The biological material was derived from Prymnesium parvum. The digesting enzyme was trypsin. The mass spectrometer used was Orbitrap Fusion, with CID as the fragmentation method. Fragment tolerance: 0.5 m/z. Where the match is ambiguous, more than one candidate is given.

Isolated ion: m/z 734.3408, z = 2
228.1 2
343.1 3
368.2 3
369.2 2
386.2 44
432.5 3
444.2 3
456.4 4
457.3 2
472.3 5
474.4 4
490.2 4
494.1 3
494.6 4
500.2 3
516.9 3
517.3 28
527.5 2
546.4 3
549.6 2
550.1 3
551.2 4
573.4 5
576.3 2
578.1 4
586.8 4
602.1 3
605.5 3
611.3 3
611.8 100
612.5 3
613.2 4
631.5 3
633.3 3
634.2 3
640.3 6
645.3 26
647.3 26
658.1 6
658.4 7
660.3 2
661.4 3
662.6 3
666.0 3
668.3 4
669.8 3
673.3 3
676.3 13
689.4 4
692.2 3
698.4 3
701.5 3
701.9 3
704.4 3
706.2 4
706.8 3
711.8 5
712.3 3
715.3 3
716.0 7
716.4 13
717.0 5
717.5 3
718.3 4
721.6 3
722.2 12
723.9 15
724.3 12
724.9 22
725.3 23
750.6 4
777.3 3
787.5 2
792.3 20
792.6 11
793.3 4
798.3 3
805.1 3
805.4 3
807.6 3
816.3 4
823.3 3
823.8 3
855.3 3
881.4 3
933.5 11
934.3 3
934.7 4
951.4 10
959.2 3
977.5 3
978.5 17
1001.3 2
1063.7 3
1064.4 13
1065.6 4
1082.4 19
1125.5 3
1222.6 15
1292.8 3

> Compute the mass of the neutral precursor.
Take the m/z, subtract 1.00728, multiply what remains by 2, and you get 1466.667 Da.

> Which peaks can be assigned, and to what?
y3 +PNR (386.2) | y4 +M (517.3) | y5 +Q (645.3) | y6 +F (792.3) | y7 +W (978.5) | y8 +F (1125.5) | y9 +P (1222.6) | y9²⁺ (611.8) | y10²⁺ +A (647.3) | b4 (343.1) | b5 +F (490.2) | b6 +W (676.3) | b7 +F (823.3) | b8 +Q (951.4) | b9 +M (1082.4) | y4-NH3 (500.2) | b3-H2O (228.1) | b5-H2O (472.3) | b7-H2O (805.4) | b8-H2O (933.5) | b9-H2O (1064.4) | parent-H2O²⁺ (725.3) | b9-H2O+i (1065.6)

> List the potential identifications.
SSAPFWFQMPNR
P(correct): 99%